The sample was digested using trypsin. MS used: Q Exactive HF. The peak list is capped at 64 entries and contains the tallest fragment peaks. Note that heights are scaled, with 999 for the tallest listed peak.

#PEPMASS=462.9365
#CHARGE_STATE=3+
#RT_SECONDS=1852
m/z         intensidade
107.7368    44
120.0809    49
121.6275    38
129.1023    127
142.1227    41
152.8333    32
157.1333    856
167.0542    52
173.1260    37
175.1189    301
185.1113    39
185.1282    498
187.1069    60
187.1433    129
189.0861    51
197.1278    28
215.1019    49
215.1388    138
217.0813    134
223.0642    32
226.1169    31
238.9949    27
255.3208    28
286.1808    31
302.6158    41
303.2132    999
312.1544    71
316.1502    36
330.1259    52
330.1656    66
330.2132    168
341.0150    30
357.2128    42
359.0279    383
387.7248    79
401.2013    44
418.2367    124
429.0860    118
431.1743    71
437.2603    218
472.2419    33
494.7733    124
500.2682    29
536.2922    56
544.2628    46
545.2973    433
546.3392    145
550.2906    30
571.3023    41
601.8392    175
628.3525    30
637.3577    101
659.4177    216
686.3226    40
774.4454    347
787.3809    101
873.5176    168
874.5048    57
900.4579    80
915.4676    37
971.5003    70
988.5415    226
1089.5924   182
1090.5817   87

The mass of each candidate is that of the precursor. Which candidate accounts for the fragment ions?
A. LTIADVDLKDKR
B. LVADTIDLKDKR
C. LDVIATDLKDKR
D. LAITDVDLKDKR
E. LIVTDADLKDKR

Selected: D, LAITDVDLKDKR.

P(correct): 99%
Fragment matches: 157.1333: a2 | 175.1189: y1 | 185.1282: b2 | 187.1069: DV-CO internal | 187.1433: IT-CO internal | 189.0861: TD-CO internal | 197.1278: IT-H2O internal | 215.1019: DV internal | 215.1388: IT internal | 217.0813: TD internal | 303.2132: y2 | 312.1544: ITD-H2O internal | 316.1502: TDV internal | 330.1259: DVD internal | 330.1656: ITD internal | 330.2132: y5²⁺ | 357.2128: DLK internal | 387.7248: y6²⁺ | 401.2013: AITD internal | 418.2367: y3 | 431.1743: TDVD internal | 437.2603: y7²⁺ | 472.2419: DLKD internal | 494.7733: y8²⁺ | 536.2922: y9-H2O²⁺ | 545.2973: y9²⁺ | 546.3392: y4 | 601.8392: y10²⁺ | 628.3525: y11-H2O²⁺ | 637.3577: y11²⁺ | 659.4177: y5 | 774.4454: y6 | 873.5176: y7 | 988.5415: y8 | 1089.5924: y9